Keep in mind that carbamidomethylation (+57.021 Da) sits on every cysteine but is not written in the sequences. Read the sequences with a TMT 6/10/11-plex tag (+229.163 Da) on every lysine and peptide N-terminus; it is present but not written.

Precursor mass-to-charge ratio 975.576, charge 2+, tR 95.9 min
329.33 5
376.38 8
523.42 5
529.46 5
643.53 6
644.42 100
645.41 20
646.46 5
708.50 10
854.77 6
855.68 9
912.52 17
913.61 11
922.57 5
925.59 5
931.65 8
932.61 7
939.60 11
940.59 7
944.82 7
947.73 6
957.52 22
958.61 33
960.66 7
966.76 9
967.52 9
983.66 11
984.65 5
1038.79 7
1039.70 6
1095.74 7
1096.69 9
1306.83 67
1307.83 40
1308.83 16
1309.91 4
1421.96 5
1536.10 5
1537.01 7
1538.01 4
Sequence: VSLDPILAGFGQFK 0.99
Elemental formula: C87[13C]8H150N18[15N]2O23
Explained intensity: 68%
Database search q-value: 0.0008
Ion assignments: 376.38 y1+ | 523.42 y2+ | 708.50 y4+ | 855.68 y5+ | 912.52 y6+ | 983.66 y7+ | 1096.69 y8+ | 1306.83 y10+ | 1421.96 y11+ | 329.33 b1+ | 529.46 b3+ | 644.42 b4+ | 854.77 b6+ | 1038.79 b8+ | 1095.74 b9+ | 939.60 a7+ | 966.76 p-H2O++ | 645.41 b4+ iso1 | 913.61 y6+ iso1 | 984.65 y7+ iso1 | 1307.83 y10+ iso1

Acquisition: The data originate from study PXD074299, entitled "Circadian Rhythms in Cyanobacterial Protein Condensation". Species sampled: Synechococcus elongatus PCC 7942 = FACHB-805. The proteins underwent trypsin digestion. The instrument was Orbitrap Fusion Lumos, and the fragmentation method was CID. MS2 resolution: low (0.5 m/z tolerance).